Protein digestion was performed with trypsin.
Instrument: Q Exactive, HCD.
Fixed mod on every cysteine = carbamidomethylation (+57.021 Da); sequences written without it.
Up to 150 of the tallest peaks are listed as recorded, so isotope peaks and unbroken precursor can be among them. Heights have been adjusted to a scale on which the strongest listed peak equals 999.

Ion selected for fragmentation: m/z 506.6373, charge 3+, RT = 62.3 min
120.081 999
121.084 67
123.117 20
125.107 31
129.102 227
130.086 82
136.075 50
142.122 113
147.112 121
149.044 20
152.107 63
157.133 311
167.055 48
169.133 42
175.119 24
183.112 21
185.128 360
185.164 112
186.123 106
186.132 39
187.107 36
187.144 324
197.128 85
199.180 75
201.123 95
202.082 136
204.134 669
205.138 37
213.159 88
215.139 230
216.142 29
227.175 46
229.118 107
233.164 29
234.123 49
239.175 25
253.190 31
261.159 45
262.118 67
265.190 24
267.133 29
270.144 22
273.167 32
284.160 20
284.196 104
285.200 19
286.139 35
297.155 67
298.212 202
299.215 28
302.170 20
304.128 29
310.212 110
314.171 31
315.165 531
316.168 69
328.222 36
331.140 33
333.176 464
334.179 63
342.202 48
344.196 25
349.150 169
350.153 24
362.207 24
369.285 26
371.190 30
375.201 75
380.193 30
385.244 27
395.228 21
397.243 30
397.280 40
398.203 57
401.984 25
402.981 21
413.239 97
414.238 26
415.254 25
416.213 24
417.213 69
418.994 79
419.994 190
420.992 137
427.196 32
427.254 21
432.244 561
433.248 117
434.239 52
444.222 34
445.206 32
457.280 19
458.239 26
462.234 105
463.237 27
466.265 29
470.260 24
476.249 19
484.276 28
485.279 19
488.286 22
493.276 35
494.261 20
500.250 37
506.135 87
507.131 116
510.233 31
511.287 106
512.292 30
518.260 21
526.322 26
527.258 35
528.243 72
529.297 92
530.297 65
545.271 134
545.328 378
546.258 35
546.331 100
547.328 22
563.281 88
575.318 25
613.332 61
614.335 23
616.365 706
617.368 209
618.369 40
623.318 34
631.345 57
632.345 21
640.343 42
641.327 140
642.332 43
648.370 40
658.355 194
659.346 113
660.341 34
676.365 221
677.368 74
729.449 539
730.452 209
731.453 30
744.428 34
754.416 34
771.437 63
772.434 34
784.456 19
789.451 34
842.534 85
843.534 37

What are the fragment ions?
y1 +K	147.112
y2 +G	204.134
y3 +E	333.176
y4 +V	432.244
y5 +I	545.328
y5^2	273.167
y6 +A	616.365
y7 +L	729.449
y8 +L	842.534
b2 +LT	215.139
b3 +L	328.222
b4 +S	415.254
b5 +N	529.297
b6 +F	676.365
b7 +L	789.451
y1-H2O	129.102
y1-NH3	130.086
y2-H2O	186.123
y2-NH3	187.107
y3-H2O	315.165
b2-H2O	197.128
b3-H2O	310.212
b4-H2O	397.243
b5-H2O	511.287
b6-H2O	658.355
b7-H2O	771.437
a2	187.144
a6	648.370
internal LA-CO	157.133
internal LS-H2O	183.112
internal LA	185.128
internal IV-CO	185.164
internal LL-CO	199.180
internal LS	201.123
internal SN	202.082
internal IV	213.159
internal LL	227.175
internal VE	229.118
internal FL-CO	233.164
internal NF-CO	234.123
internal FL	261.159
internal NF	262.118
internal TLS-H2O	284.160
internal AIV	284.196
internal VEG	286.139
internal LLA	298.212
internal TLS	302.170
internal SNF-H2O	331.140
internal IVE	342.202
internal SNF	349.150
internal NFL	375.201
internal LAIV	397.280
internal AIVE	413.239
internal TLSN	416.213
internal LSNF	462.234
internal NFLL	488.286
imm F	120.081
imm F+i	121.084
internal LA+i	186.132
y2+i	205.138
b2+i	216.142
internal AIV+i	285.200
internal LLA+i	299.215
y3-H2O+i	316.168
y3+i	334.179
internal SNF+i	350.153
internal AIVE+i	414.238
y4+i	433.248
internal LSNF+i	463.237
b5-H2O+i	512.292
b5+i	530.297
y5+i	546.331
y6+i	617.368
y6+2i	618.369
b6+i	677.368
y7+i	730.452
y7+2i	731.453
b7-H2O+i	772.434
y8+i	843.534

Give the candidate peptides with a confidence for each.
- LTLSNFLLAIVEGK (high)